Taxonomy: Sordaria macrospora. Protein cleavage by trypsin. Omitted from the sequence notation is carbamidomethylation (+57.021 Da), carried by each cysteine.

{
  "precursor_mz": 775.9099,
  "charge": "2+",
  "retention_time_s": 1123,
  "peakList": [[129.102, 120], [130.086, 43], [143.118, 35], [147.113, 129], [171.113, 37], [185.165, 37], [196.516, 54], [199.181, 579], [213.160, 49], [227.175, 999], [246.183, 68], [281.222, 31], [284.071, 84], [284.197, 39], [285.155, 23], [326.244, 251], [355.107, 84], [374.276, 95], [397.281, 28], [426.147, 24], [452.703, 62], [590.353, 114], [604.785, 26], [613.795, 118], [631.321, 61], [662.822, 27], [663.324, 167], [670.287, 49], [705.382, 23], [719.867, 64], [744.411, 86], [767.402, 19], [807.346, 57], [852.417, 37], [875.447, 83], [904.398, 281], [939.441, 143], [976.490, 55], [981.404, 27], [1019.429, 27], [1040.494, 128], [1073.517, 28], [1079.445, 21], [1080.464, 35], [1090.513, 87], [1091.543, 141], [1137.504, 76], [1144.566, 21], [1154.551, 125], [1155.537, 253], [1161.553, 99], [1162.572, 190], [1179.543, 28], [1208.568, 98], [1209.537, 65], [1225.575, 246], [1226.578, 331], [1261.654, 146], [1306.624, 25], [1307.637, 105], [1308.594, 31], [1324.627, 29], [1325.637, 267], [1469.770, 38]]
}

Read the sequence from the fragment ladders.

The uncharged mass of the precursor at m/z 775.9099 (2+) is 1549.805 Da.

Starting from water plus a proton (19.018), the y series reads from the C-terminus:
y1 147.113: +128.095 = K
y2 246.183: +99.070 = V
y3 374.276: +128.093 = K
y5 590.353: +216.077 = a gap that may be D + T, or E + S (this step gives no order)
y6 705.382: +115.029 = D
y7 852.417: +147.035 = M(+15.99)
y8 939.441: +87.024 = S
y9 1040.494: +101.053 = T
y10 1154.551: +114.057 = N
y11 1225.575: +71.024 = A
y12 1324.627: +99.052 = V
Interval from the last y ion to the full peptide (MH+): 226.19 = maybe L/I + L/I

b series from the N-terminal end, starting value H+ (1.007):
b2 227.175: +226.168 = maybe L/I + L/I
b3 326.244: +99.069 = V
b4 397.281: +71.037 = A

Result: [gap 226.168]VANTSM(+15.99)D[gap 216.077]KVK, incomplete where a mass is shown.

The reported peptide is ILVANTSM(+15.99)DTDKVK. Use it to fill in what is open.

Gap 226.168 -> IL (226.168)
Gap 216.077 -> TD (216.075)
Its calculated mass is 1549.802 Da, and the precursor gives 1549.805.

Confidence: 0.99
Peak annotations: y1 +K at 147.113; y2 +V at 246.183; y3 +K at 374.276; y5 +TD at 590.353; y6 +D at 705.382; y7 +M(+15.99) at 852.417; y8 +S at 939.441; y9 +T at 1040.494; y10 +N at 1154.551; y11 +A at 1225.575; y12 +V at 1324.627; y12++ at 662.822; b2 +IL at 227.175; b3 +V at 326.244; b4 +A at 397.281; y1-H2O at 129.102; y1-NH3 at 130.086; y8-CH4SO at 875.447; y9-CH4SO at 976.490; y10-NH3 at 1137.504; y11-NH3 at 1208.568; y11-NH3++ at 604.785; y12-H2O at 1306.624; y12-NH3 at 1307.637; a2 at 199.181; prec-NH3++ at 767.402; internal VA-CO at 143.118; internal VA at 171.113; internal LV-CO at 185.165; internal LV at 213.160; internal LVA at 284.197; internal VAN at 285.155; y11 M+1 at 1226.578